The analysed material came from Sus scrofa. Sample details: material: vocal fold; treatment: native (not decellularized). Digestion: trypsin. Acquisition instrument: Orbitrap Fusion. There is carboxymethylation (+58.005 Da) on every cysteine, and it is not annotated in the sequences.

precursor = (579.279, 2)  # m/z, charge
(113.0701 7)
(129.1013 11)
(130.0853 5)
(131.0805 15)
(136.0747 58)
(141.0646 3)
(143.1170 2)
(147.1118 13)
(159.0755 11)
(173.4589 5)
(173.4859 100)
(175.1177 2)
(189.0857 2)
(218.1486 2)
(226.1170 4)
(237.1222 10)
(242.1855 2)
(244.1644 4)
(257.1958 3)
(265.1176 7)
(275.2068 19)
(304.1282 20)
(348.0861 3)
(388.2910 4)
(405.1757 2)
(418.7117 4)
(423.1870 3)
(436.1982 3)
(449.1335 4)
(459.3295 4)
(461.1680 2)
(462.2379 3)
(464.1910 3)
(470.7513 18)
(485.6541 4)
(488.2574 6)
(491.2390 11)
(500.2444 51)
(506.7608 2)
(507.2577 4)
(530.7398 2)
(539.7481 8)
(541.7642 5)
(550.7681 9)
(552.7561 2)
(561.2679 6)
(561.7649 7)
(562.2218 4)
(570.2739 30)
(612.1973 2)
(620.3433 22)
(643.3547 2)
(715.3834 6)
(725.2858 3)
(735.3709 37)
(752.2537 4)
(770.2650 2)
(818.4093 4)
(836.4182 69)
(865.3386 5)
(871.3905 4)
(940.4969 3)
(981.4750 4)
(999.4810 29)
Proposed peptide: GTYTDCAIKK
How sure: 0.99
Alternative assignments: n/a
Modifications: only the fixed ones
Monoisotopic mass: 1156.5434 Da
Explained intensity: 69%
Bond coverage: 9 of 9
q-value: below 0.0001
Fragment assignments: 129.1013 = y1-H2O, 130.0853 = y1-NH3, 131.0805 = a2, 136.0747 = imm(Y), 141.0646 = b2-H2O, 147.1118 = y1, 159.0755 = b2, 237.1222 = internal TY-CO, 242.1855 = internal IK, 257.1958 = y2-H2O, 265.1176 = internal TY, 275.2068 = y2, 304.1282 = b3-H2O, 348.0861 = internal DCA, 388.2910 = y3, 405.1757 = b4-H2O, 418.7117 = y7++, 423.1870 = b4, 449.1335 = internal TDCA, 459.3295 = y4, 461.1680 = internal DCAI, 491.2390 = y8-H2O++, 500.2444 = y8++, 541.7642 = y9-H2O++, 550.7681 = y9++, 570.2739 = prec-H2O++, 620.3433 = y5, 735.3709 = y6, 752.2537 = b7-H2O, 770.2650 = b7, 818.4093 = y7-H2O, 836.4182 = y7, 865.3386 = b8-H2O, 981.4750 = y8-H2O, 999.4810 = y8